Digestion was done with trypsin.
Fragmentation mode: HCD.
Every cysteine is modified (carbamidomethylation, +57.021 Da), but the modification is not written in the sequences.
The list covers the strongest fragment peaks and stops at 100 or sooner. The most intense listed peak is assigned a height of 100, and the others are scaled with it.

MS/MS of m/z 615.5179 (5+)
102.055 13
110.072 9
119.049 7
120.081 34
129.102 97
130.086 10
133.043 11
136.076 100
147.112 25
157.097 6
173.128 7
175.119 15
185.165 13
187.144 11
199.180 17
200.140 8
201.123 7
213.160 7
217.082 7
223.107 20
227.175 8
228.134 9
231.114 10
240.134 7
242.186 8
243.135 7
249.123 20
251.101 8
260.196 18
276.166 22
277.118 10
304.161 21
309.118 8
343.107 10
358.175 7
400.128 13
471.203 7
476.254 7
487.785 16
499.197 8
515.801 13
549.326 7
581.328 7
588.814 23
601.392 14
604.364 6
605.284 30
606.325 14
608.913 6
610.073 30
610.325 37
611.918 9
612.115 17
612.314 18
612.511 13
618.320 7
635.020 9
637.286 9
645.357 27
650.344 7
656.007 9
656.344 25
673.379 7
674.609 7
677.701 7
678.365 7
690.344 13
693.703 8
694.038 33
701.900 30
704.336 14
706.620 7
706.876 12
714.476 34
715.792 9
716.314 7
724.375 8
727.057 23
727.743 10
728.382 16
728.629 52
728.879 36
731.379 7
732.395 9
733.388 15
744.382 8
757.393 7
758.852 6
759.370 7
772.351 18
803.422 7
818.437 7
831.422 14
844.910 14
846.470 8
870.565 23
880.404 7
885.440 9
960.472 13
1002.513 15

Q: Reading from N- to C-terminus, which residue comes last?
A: That is arginine (R).

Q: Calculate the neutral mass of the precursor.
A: 3072.553 Da. Working: subtract the proton mass 1.00728 from the m/z, then multiply by 5.

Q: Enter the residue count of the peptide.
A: The peptide is 25 residues long.

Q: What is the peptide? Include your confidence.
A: YSEKEDKYEEEIKLLSDKLKEAETR (0.99)

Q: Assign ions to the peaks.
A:
mz,ion
102.055,Imm-E
136.076,Imm-Y
175.119,y1+
223.107,a2+
251.101,b2+
276.166,y2+
476.254,y4+
487.785,y8++
588.814,y10++
605.284,y5+
611.918,precursor-H2O^5
612.115,precursor-NH3^5
612.314,precursor-NH3^5 M+1
612.511,precursor-NH3^5 M+2
637.286,b5+
645.357,y11++
677.701,y17+++
701.900,y12++
715.792,b11++
733.388,y6+
772.351,b12++
846.470,y7+
880.404,b7+

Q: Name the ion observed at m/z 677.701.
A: The peak at m/z 677.701 is y17+++: the last 17 residues (EEEIKLLSDKLKEAETR), charge 3+.

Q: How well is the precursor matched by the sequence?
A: Against the calculated m/z of 615.5173, the error is +0.9 ppm.